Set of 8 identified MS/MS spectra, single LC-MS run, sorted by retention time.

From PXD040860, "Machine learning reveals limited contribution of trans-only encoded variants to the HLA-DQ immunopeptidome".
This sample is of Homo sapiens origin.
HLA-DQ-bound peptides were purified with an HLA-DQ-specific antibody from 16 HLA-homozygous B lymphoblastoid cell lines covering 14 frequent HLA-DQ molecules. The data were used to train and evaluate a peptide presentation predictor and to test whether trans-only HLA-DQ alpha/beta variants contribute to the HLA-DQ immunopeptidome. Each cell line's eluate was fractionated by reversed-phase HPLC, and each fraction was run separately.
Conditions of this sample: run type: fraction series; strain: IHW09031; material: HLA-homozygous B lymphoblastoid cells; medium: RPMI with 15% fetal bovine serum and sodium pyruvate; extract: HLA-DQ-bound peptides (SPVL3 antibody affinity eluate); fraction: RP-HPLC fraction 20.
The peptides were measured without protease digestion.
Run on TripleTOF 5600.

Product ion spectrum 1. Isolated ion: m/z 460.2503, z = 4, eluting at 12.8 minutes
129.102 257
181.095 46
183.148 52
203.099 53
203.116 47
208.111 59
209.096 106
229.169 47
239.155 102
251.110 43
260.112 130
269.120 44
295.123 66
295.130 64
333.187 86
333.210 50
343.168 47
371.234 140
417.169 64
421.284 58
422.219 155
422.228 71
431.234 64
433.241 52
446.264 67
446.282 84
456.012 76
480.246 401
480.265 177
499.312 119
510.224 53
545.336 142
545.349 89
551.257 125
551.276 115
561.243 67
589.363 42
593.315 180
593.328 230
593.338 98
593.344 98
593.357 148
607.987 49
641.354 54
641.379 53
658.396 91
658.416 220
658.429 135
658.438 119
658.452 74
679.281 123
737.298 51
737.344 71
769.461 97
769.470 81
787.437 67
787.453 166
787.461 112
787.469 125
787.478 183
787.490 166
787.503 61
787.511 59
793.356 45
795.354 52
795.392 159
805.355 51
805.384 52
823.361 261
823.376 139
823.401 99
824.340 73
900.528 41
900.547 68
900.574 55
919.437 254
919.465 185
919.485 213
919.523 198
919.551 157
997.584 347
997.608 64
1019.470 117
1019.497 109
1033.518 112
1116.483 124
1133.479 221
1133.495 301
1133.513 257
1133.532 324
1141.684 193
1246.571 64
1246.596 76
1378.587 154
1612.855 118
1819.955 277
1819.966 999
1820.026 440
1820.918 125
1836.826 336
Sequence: QPGREEGSPLELERLK (0.90)
Fragment assignments:
ion	m/z
y1-H2O+	129.10
b2-H2O+	208.11
b2-NH3+	209.10
y8+++	333.21
b4-NH3+	422.22
y8++	499.31
y4+	545.34
b5-NH3+	551.26
y5-NH3+	641.38
y5+	658.43
b7-NH3+	737.34
y6-H2O+	769.46
y6+	787.47
b8-H2O+	823.38
b8-NH3+	824.34
y7+	900.55
prec++	919.49
y8+	997.61
b10-H2O+	1033.52
y10+	1141.68
y14+	1612.86
Another precursor seems to contribute: GERAM[Oxidation]TKDNNLLGKFE [z=4] - y2+ 295.13, b3+ 343.17, y4+ 480.25, b5+ 561.24, y5+ 593.33, b9+ 1019.47, b10+ 1133.51, b11+ 1246.60

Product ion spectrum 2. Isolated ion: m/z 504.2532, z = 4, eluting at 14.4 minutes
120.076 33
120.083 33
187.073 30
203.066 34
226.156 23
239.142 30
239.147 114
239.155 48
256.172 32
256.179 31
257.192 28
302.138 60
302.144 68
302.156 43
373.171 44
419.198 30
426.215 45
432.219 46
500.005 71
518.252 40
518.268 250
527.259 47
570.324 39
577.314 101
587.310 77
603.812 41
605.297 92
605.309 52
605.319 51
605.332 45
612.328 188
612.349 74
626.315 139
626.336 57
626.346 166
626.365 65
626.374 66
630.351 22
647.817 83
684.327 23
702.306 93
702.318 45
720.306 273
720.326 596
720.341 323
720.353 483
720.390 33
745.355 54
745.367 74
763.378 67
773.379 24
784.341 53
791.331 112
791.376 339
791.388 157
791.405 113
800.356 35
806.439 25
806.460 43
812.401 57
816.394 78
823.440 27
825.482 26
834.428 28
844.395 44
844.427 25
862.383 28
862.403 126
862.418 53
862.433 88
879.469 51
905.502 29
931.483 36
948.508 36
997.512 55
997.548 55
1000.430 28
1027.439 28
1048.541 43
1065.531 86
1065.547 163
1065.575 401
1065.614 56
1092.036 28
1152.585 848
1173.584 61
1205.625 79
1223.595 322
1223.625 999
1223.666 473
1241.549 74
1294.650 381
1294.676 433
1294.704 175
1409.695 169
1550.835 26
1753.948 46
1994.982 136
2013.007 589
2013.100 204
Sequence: VRFDSDAASPRGEPRAPW (0.99)
Fragment assignments:
ion	m/z
b2-NH3++	120.08
Imm-F	120.08
internal DA	187.07
internal DS	203.07
b2-NH3+	239.15
b2+	256.18
y2+	302.14
internal RFD	419.20
y12+++	432.22
prec-NH3++++	500.01
b4+	518.27
a5+	577.31
b5-H2O+	587.31
y11-NH3++	603.81
b5+	605.31
y11++	612.33
y5+	626.34
y12++	647.82
b6-H2O+	702.32
b6+	720.33
a7+	763.38
b7-H2O+	773.38
b7+	791.38
y7+	812.40
b8-H2O+	844.40
b8+	862.40
y9-NH3+	1048.54
y9+	1065.55
y10+	1152.59
y11-H2O+	1205.63
y11+	1223.63
y12+	1294.68
y13+	1409.70

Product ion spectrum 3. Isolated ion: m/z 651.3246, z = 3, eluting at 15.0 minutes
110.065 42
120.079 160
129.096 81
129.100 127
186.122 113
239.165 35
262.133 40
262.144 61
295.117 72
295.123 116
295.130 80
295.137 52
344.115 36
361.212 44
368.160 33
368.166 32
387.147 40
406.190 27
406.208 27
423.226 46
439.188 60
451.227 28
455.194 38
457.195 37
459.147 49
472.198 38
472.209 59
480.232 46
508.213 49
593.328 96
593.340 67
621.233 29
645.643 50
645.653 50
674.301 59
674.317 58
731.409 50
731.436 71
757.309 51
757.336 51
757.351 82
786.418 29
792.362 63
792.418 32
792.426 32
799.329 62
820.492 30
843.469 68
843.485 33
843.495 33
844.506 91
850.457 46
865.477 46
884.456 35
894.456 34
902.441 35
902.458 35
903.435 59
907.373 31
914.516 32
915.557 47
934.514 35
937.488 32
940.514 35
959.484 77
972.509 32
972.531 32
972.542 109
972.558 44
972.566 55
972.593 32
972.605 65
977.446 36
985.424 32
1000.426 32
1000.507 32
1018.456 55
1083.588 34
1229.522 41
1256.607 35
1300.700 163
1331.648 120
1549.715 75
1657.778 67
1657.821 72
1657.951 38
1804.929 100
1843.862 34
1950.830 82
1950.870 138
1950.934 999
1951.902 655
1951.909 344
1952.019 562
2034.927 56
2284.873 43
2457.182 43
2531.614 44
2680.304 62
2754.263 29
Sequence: EGERAMTKDNNLLGKFE (0.90)
Fragment assignments:
ion	m/z
Imm-F	120.08
y2+	295.13
y3-NH3+	406.19
y3+	423.23
b4-NH3+	455.19
b4+	472.21
y4+	480.23
y5+	593.33
prec-NH3+++	645.64
b6+	674.30
b7-H2O+	757.34
b16-NH3++	894.46
b8+	903.44
y8+	934.51
b9-H2O+	1000.43
b9+	1018.46
b11-NH3+	1229.52
b15+	1657.82
b16+	1804.93

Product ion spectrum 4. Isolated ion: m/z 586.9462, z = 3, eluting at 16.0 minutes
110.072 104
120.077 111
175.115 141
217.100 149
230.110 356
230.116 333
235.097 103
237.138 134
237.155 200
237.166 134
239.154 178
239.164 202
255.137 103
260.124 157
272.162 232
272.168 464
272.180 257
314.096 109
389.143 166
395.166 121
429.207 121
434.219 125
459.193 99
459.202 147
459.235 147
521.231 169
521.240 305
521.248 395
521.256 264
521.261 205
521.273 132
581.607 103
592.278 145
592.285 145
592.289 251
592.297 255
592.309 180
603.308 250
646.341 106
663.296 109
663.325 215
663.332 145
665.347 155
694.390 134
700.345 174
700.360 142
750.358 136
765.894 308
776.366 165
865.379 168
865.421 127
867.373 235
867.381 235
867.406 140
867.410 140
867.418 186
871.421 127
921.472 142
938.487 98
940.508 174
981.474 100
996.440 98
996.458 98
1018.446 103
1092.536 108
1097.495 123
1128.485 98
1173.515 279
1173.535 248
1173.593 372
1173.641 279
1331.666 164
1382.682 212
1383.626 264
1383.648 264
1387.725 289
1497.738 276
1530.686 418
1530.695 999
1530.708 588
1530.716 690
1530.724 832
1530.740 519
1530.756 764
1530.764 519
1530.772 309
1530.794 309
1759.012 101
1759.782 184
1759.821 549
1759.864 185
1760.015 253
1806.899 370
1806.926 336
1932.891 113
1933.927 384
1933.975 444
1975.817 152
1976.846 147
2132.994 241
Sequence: TQFVRFDSDAASQRM (0.90)
Fragment assignments:
ion	m/z
b2+	230.12
y3+	434.22
b4-NH3+	459.24
y4+	521.25
y5+	592.29
b12++	663.30
y6+	663.33
y8+	865.38
b8+	981.47
y12+	1382.68

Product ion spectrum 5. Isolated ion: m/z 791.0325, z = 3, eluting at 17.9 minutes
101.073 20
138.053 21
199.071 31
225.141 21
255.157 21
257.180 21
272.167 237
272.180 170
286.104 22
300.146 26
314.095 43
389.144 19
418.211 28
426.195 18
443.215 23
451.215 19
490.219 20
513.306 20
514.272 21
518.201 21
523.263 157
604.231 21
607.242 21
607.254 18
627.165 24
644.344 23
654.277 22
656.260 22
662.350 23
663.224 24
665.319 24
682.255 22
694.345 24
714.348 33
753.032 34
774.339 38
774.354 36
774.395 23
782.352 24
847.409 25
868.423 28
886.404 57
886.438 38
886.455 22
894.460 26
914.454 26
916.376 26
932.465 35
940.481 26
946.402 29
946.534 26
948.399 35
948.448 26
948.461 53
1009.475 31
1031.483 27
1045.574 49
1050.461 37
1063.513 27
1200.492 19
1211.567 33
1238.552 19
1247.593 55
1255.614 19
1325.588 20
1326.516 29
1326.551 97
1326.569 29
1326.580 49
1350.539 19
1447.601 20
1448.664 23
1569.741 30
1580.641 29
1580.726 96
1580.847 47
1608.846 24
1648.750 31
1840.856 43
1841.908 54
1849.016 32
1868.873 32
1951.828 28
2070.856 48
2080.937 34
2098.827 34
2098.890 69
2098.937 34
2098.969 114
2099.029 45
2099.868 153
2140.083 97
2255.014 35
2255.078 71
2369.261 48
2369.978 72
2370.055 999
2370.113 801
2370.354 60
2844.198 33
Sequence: DDTQFVRFDSDAASQRMEPR (0.90)
Fragment assignments:
ion	m/z
Imm-Q	101.07
y2+	272.17
b3-H2O+	314.10
y7-H2O++	443.22
y9-H2O++	514.27
y9++	523.26
b5+	607.24
y18+++	714.35
y7-NH3+	886.40
b8+	1009.48
b18++	1050.46
b10+	1211.57
y11+	1247.59
b11+	1326.55
y14-NH3+	1648.75
b18+	2099.87

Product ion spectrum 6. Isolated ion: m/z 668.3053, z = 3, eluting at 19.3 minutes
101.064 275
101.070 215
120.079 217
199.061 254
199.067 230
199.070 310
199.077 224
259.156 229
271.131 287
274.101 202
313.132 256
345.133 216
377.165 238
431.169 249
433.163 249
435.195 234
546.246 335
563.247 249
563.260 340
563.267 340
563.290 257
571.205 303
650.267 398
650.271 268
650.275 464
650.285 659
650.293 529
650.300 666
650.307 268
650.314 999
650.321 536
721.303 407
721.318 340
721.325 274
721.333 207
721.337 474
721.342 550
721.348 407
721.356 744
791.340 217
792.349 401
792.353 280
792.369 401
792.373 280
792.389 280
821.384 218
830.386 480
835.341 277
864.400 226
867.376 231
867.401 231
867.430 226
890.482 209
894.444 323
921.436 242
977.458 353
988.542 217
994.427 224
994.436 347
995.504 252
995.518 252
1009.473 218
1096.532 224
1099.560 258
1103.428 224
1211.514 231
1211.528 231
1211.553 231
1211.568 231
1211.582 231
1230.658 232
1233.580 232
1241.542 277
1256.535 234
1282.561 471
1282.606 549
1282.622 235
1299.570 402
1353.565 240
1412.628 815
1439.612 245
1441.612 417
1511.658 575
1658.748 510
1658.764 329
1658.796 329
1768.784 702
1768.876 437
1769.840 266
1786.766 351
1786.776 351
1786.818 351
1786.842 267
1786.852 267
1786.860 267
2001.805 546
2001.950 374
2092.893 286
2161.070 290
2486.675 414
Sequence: DTQFVRFDSDAASQRME (0.99)
Fragment assignments:
ion	m/z
Imm-Q	101.07
Imm-F	120.08
b2-H2O+	199.07
internal SDA	274.10
b3+	345.13
y3+	435.20
y4-NH3+	546.25
y4+	563.26
y5+	650.29
y6+	721.33
y7+	792.37
y14-NH3++	821.38
b7+	894.44
y9+	994.43
b8+	1009.47
b9+	1096.53
b10+	1211.53
y11+	1256.54
b11+	1282.56
y12+	1412.63
y13+	1511.66
y14+	1658.76
y15-H2O+	1768.78
y15+	1786.82

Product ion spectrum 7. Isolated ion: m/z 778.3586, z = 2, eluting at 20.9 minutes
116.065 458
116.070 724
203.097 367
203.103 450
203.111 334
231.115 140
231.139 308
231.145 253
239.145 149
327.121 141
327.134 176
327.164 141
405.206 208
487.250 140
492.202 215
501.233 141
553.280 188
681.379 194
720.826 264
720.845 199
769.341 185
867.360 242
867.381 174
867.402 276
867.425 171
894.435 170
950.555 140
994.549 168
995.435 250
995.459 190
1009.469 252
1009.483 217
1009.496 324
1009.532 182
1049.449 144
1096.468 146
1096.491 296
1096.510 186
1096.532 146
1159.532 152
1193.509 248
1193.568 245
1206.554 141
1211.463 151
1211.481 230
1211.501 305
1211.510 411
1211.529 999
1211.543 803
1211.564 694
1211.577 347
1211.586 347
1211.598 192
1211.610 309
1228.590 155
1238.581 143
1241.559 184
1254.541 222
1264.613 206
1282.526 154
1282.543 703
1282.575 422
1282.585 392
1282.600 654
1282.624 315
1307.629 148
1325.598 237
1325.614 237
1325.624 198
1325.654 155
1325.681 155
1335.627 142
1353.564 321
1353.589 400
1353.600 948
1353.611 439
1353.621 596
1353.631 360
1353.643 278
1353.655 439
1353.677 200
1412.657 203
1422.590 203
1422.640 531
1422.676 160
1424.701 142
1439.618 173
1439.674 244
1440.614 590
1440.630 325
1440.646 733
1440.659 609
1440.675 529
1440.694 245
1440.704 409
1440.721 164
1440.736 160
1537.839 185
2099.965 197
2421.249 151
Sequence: DTQFVRFDSDAASP (0.99)
Fragment assignments:
ion	m/z
y1+	116.07
y2+	203.10
b3-H2O+	327.13
y4-H2O+	327.16
b4+	492.20
b13++	720.83
y13++	720.85
prec-H2O++	769.34
b7+	894.44
b8+	1009.47
b9+	1096.51
b10-H2O+	1193.51
y11-H2O+	1193.57
b10+	1211.53
y11+	1211.56
b11+	1282.58
a12+	1325.61
b12-H2O+	1335.63
b12+	1353.61
a13+	1412.66
b13-H2O+	1422.64
y13-H2O+	1422.68
b13+	1440.65
y13+	1440.68

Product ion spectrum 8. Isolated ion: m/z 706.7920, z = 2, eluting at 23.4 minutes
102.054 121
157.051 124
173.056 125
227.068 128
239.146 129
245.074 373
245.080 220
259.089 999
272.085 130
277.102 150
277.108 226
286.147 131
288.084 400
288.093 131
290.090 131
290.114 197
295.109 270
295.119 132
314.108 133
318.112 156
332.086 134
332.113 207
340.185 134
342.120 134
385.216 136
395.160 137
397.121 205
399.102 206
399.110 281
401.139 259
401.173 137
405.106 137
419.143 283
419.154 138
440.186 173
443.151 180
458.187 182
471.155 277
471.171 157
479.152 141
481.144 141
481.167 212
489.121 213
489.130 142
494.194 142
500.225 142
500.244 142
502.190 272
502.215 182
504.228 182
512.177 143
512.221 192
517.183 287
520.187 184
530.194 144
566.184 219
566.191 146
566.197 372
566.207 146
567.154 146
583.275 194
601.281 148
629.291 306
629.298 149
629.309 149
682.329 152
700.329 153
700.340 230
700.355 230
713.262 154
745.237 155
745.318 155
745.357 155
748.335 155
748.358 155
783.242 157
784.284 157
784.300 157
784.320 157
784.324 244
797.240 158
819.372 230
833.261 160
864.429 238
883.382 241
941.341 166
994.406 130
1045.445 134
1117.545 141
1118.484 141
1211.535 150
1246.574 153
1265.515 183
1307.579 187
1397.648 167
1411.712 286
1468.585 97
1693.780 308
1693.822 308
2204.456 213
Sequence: EDGDLVAFSSDEE (0.99)
Fragment assignments:
ion	m/z
a1+	102.05
b2-H2O+	227.07
b2+	245.07
y2-H2O+	259.09
y2+	277.10
internal DGD	288.08
internal SDE	332.11
b4-H2O+	399.11
internal DGDL	401.17
internal SSDE	419.14
y4+	479.15
a5+	502.22
b5+	530.19
y5+	566.20
a6+	601.28
b6+	629.29
b7-H2O+	682.33
b7+	700.33
y6+	713.26
y7+	784.30
y8+	883.38
b11-H2O+	1118.48
b12+	1265.52